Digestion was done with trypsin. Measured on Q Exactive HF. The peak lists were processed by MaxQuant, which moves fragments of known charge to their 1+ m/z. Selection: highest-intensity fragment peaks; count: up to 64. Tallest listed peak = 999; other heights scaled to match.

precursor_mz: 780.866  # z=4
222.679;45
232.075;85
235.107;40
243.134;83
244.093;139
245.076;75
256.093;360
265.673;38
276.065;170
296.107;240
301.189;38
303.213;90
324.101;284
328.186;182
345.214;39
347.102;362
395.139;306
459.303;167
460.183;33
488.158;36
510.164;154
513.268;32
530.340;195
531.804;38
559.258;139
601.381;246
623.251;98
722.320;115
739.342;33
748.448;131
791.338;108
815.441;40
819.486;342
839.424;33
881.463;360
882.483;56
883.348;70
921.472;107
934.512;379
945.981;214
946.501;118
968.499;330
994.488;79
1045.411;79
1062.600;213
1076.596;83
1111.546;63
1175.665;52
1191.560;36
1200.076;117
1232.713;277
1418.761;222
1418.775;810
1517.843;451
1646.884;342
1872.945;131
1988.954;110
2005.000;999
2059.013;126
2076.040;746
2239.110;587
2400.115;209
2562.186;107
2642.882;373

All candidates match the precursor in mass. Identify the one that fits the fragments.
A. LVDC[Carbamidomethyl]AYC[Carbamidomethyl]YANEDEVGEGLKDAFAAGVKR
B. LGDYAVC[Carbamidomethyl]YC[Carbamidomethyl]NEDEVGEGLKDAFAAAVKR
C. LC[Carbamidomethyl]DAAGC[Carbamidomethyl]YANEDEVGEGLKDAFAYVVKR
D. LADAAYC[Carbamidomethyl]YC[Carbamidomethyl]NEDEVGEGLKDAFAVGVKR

LVDC[Carbamidomethyl]AYC[Carbamidomethyl]YANEDEVGEGLKDAFAAGVKR (A).

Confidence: 99%
Assignments: 2005.000 y19, 1418.775 y14, 2076.040 y20, 2239.110 y21, 1517.843 y15, 934.512 y9, 347.102 internal DC[Carbamidomethyl]A, 881.463 y17++, 819.486 y8, 1646.884 y16, 395.139 internal C[Carbamidomethyl]AY, 324.101 internal YC[Carbamidomethyl], 1232.713 y12, 601.381 y6, 296.107 internal YC[Carbamidomethyl]-CO, 945.981 y18++, 1062.600 y10, 530.340 y5, 328.186 b3, 276.065 internal DC[Carbamidomethyl], 459.303 y4, 510.164 internal DC[Carbamidomethyl]AY, 244.093 internal NE, 559.258 b5, 748.448 y7, 1872.945 y18-H2O, 2059.013 y20-NH3, 1200.076 y22++, 722.320 b6, 2562.186 y23, 303.213 y2, 232.075 internal C[Carbamidomethyl]A, 1045.411 b8, 994.488 y19-NH3++, 245.076 internal ED, 1111.546 y21-NH3++, 235.107 internal AY, 815.441 y16-NH3++, 531.804 y10++, 301.189 y6++, 265.673 y5++, 1191.560 y22-NH3++